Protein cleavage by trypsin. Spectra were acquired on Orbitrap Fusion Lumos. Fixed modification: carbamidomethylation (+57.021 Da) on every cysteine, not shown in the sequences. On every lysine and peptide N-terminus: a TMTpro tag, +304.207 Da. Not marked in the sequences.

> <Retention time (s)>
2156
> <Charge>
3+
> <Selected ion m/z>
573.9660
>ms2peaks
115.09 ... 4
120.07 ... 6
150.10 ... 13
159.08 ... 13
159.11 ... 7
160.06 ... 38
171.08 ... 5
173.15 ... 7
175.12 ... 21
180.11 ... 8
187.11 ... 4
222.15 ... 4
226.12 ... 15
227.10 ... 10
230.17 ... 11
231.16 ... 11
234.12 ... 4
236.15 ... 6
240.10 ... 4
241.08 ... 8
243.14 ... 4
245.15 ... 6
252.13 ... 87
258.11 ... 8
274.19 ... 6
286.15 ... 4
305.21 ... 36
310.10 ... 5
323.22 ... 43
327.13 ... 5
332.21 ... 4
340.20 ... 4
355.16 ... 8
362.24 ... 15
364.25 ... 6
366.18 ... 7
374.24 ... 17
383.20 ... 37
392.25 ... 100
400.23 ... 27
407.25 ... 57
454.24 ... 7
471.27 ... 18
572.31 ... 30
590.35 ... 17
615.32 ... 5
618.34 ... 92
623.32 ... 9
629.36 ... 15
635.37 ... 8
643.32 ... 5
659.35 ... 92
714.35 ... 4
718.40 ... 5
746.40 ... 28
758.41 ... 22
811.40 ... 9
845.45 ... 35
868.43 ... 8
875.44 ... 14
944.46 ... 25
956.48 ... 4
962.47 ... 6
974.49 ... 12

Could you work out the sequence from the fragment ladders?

With m/z 573.9660 and charge 3+, the precursor has a neutral mass of 1718.876 Da.

y-ion series, C-terminus onward, starting at 19.018 (water plus a proton):
y1 175.12: +156.10 = R
y3 400.23: +225.11 = tentatively P + Q, order unknown
y4 471.27: +71.04 = A
y5 572.31: +101.04 = T
y6 659.35: +87.04 = S
y7 758.41: +99.06 = V
y8 845.45: +87.04 = S
y9 974.49: +129.04 = E
From the final y ion to the full peptide (MH+): 745.39 = residues not identified by this step

b series | from N-terminus | start H+ (1.007):
b1 392.25: +391.24 = S with the terminal +304.21
b3 618.34: +226.09 = tentatively E + P, order unknown
b4 746.40: +128.06 = Q
b5 875.44: +129.04 = E
b6 962.47: +87.03 = S

Putting the steps together: S{226.09}QESVSTA{225.11}R. This is not a full sequence.

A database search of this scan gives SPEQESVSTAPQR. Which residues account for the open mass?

PE accounts for the 226.09 gap (calc. 226.095).
PQ accounts for the 225.11 gap (calc. 225.111).
Its calculated mass is 1718.876 Da, and the precursor gives 1718.876.

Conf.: 99%
Fragment ions:
175.12	y1
400.23	y3
471.27	y4
572.31	y5
659.35	y6
758.41	y7
845.45	y8
974.49	y9
392.25	b1
618.34	b3
746.40	b4
875.44	b5
962.47	b6
286.15	y2-NH3
383.20	y3-NH3
454.24	y4-NH3
956.48	y9-H2O
944.46	b6-H2O
364.25	a1
590.35	a3
718.40	a4
159.11	internal SV-CO
187.11	internal SV
226.12	internal PQ
227.10	internal PE
240.10	internal EQ-H2O
258.11	internal EQ
355.16	internal PEQ
305.21	whole tag